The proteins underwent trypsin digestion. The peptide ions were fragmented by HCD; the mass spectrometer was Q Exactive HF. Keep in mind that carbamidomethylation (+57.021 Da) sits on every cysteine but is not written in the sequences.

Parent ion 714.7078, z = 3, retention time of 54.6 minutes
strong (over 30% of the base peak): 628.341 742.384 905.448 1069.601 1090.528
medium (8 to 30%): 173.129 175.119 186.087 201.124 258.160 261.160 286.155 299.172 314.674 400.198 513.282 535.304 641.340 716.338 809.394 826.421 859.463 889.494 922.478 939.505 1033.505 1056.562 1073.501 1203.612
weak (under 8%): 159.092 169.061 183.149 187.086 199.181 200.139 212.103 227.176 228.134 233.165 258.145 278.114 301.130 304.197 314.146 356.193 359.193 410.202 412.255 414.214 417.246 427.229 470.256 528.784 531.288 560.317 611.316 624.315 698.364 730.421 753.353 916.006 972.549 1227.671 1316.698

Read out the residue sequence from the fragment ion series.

Neutral mass 2141.102 Da (precursor m/z 714.7078, 3+).

y ions: C-terminus first, starting mass water plus a proton (19.018):
y1 175.119: +156.101 = R
y3 417.246: +242.127 = tentatively E + L/I, or K + N, order unknown
y4 531.288: +114.042 = N
y5 628.341: +97.053 = P
y6 742.384: +114.043 = N
y7 905.448: +163.064 = Y
y8 1033.505: +128.057 = Q
y9 1090.528: +57.023 = G
y10 1203.612: +113.084 = L/I
y11 1316.698: +113.086 = L/I
End of the y ladder to MH+: 825.41 = a gap, not read here

b fragments, read from the N-terminus, starting with one proton (1.007):
b2 286.155: +285.148 = tentatively E + R, or V + W, order unknown
b3 400.198: +114.043 = N
b4 513.282: +113.084 = L/I
b5 641.340: +128.058 = Q
b6 698.364: +57.024 = G
b7 826.421: +128.057 = Q
b8 939.505: +113.084 = L/I

These singly charged ions give only part of the sequence: (285.148 Da)NLQGQLLGQYNPN(242.127 Da)R. Any L could be I.

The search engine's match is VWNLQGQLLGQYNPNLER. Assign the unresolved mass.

285.148 Da is VW, whose residues add up to 285.148.
242.127 Da is LE, whose residues add up to 242.127.
Total: 2141.102 Da calculated, 2141.102 Da from the precursor.

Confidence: 0.99
Annotated peaks:
mz,ion
175.119,y(1)
417.246,y(3)
531.288,y(4)
628.341,y(5)
314.674,y(5)++
742.384,y(6)
905.448,y(7)
1033.505,y(8)
1090.528,y(9)
1203.612,y(10)
1316.698,y(11)
286.155,b(2)
400.198,b(3)
513.282,b(4)
641.340,b(5)
698.364,b(6)
826.421,b(7)
939.505,b(8)
611.316,y(5)-NH3
1073.501,y(9)-NH3
624.315,b(5)-NH3
809.394,b(7)-NH3
922.478,b(8)-NH3
258.160,a(2)
186.087,internal QG
199.181,internal LL-CO
200.139,internal NL-CO
212.103,internal NP
227.176,internal LL
228.134,internal NL
278.114,internal YN
299.172,internal LQG
301.130,internal WN
314.146,internal QGQ
356.193,internal NLQ
412.255,internal GQLL
414.214,internal WNL
427.229,internal LQGQ
159.092,Imm-W